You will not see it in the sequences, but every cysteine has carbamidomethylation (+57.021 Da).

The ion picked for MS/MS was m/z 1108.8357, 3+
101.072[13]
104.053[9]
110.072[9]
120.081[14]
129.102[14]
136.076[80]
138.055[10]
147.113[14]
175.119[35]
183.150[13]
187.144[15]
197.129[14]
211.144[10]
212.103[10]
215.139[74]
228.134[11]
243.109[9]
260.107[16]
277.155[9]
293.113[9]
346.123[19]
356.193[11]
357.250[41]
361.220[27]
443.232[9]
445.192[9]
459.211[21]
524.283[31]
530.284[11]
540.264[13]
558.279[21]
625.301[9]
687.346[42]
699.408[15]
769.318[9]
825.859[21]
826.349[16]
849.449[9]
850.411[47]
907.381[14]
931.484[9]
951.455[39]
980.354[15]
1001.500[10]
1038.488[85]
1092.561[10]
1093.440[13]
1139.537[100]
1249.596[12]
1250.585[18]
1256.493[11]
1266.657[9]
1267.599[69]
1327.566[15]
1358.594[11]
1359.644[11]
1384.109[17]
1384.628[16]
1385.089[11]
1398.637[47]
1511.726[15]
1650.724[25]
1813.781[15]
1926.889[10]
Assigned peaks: {"101.072": "immonium Q", "104.053": "immonium M", "136.076": "immonium Y", "175.119": "y1", "187.144": "a2", "197.129": "b2-H2O", "215.139": "b2", "260.107": "int MQ", "277.155": "int YL", "293.113": "int YE", "346.123": "int TED", "361.220": "y3", "445.192": "int TEDV", "459.211": "b4", "524.283": "y4", "530.284": "a5", "540.264": "b5-H2O", "558.279": "b5", "625.301": "y10-H2O++", "687.346": "y5", "825.859": "b14++", "850.411": "y6", "907.381": "b15++", "951.455": "y7", "1038.488": "y8", "1139.537": "y9", "1249.596": "y10-H2O", "1250.585": "y10-NH3", "1267.599": "y10", "1327.566": "y21++", "1358.594": "b12", "1384.109": "y22++", "1398.637": "y11", "1511.726": "y12", "1650.724": "b14", "1813.781": "b15"}
Putative peptide: LTEDVLADDRDDYEYLMQTSTYYYSVR
Estimated confidence: 99%
Not ruled out: none close
PTMs: none | Elemental formula: C146H214N34O53S | Precursor error: +1.1 ppm | Share of listed intensity explained: 75% | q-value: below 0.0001 | Protein: Ryanodine receptor 2 (Ryr2, E9Q401) | Residues: 1405-1431 | Protein's organism: Mus musculus | Neutral mass: 3323.485 Da

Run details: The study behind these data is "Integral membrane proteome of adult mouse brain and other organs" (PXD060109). The sample was sourced from Mus musculus. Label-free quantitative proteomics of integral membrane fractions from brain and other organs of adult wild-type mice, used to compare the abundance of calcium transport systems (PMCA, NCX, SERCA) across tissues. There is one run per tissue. The sample: genotype: wild type; material: heart; extract: integral membrane fraction (carbonate-extracted); time: adult. The peptides result from digestion with trypsin.